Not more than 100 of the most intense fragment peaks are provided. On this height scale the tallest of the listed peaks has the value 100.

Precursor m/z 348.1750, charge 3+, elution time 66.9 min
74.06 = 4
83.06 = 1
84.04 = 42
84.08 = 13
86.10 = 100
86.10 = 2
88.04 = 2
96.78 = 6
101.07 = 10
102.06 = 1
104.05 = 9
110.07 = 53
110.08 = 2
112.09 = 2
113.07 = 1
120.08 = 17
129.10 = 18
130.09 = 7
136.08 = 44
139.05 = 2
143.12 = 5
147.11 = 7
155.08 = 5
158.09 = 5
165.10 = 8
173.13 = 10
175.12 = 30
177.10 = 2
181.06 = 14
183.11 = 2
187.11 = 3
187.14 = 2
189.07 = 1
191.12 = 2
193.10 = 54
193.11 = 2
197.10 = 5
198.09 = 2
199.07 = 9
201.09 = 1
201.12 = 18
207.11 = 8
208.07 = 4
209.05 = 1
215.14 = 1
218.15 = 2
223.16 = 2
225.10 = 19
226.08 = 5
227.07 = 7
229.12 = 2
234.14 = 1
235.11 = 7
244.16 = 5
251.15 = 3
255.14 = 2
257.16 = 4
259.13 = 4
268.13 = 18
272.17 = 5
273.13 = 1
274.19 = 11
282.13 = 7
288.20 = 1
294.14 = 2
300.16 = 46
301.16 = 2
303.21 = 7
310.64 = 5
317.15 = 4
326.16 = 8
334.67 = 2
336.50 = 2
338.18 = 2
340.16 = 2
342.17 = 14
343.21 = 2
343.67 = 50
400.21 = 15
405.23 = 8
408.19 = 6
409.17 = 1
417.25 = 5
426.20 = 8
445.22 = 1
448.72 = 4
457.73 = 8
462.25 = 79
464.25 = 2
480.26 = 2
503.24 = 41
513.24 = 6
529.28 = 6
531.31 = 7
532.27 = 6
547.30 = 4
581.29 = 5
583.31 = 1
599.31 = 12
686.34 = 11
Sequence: QDLSHGMVR 99%
Modifications: none
Monoisotopic mass: 1041.5026 Da
Precursor mass error: +0.6 ppm
Measured neutral mass: 1041.503 Da
Stretches of unproven order: none
Fragment assignments: 175.12: y1, 274.19: y2, 405.23: y3, 462.25: y4, 599.31: y5, 300.16: y5^2, 686.34: y6, 343.67: y6^2, 400.21: y7^2, 457.73: y8^2, 158.09: y1-NH3, 257.16: y2-NH3, 445.22: y4-NH3, 334.67: y6-H2O^2, 448.72: y8-H2O^2, 226.08: b2-H2O, 227.07: b2-NH3, 426.20: b4-H2O, 282.13: b5-H2O^2, 310.64: b6-H2O^2, 101.07: a1, 342.17: precursor-H2O^3, 173.13: int. LS-CO, 183.11: int. LS-H2O, 189.07: int. GM, 197.10: int. SH-CO, 201.12: int. LS, 225.10: int. SH, 229.12: int. DL, 338.18: int. LSH, 84.04: immonium Q-NH3, 86.10: immonium L/I, 88.04: immonium D, 104.05: immonium M, 110.07: immonium H, 112.09: immonium R-NH3

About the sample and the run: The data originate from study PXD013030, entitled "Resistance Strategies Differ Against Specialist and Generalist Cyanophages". Experimental condition: organism: Synechococcus; treatment: cyanophage infection. Proteolysis: trypsin. The measurements used Q Exactive as the mass spectrometer and HCD for fragmentation.